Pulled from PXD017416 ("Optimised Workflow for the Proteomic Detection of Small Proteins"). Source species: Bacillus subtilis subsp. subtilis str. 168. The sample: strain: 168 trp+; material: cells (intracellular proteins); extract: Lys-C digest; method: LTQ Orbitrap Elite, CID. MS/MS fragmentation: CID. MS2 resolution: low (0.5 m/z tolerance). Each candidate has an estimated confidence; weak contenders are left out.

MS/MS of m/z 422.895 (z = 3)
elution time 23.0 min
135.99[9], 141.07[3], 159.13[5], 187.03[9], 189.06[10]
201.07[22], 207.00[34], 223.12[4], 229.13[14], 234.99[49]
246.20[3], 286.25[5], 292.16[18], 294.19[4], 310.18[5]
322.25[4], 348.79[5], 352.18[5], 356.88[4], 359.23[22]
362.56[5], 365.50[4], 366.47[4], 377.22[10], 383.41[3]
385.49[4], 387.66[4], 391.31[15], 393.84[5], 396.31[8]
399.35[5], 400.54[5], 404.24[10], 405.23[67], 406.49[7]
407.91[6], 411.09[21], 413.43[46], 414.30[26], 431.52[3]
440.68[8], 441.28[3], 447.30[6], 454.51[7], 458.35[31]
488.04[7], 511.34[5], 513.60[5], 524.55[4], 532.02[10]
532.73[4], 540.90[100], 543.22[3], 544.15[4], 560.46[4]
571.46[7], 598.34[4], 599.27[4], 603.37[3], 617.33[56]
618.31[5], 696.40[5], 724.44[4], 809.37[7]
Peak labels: y2 +VK 246.20, y3 +L 359.23, y4 +V 458.35, y5 +L 571.46, y5 2+ 286.25, y9 2+ 540.90, y10 3+ +E 404.24, b2 +GE 187.03, b6 696.40, b6 2+ 348.79, b7 +L 809.37, b7 2+ 405.23, b9 2+ +VL 511.34, y2-NH3 229.13, y9-H2O 2+ 532.02, a2 159.13
Best candidate: GENHEELVLVK (99%)
Matched intensity: 39%
Backbone bonds with an ion: 6 of 10
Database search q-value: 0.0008
Species: Bacillus subtilis
Termini: one end was not made by the enzyme
Order taken from the database: N3-E6, V10-K11